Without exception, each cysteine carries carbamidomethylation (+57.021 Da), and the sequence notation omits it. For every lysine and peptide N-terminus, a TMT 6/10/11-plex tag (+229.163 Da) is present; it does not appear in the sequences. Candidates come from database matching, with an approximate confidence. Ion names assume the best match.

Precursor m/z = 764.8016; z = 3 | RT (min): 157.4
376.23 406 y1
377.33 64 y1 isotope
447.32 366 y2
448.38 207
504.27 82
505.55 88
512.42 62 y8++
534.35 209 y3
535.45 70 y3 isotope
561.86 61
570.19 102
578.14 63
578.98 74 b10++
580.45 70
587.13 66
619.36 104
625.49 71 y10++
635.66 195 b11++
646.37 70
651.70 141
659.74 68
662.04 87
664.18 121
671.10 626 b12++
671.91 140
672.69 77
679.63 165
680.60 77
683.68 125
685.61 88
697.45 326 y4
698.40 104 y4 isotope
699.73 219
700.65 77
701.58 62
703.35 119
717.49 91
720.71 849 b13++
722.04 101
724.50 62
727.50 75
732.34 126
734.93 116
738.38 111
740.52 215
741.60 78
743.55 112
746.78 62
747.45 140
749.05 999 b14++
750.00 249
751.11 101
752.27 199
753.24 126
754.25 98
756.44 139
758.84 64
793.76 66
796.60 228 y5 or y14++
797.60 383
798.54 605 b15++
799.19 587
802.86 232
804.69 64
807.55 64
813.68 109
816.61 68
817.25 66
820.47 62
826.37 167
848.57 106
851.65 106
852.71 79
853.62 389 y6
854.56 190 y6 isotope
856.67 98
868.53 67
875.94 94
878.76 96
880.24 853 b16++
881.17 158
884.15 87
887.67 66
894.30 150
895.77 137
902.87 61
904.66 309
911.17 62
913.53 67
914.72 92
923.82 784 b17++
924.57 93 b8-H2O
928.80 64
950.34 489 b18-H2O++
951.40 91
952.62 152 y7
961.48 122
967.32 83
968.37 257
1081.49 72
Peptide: VTATVAGLTLLAVGVYSAK (very strong)
Chemical formula: C100[13C]8H184N22[15N]2O29; Precursor mass error: -1.8 ppm; Explained intensity: 47%; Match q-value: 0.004; Observed mass: 2291.383 Da

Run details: This one is from Homo sapiens. Cleaved with trypsin. The peptide ions were fragmented by CID; the mass spectrometer was Orbitrap Fusion Lumos. Fragment tolerance: 0.5 m/z.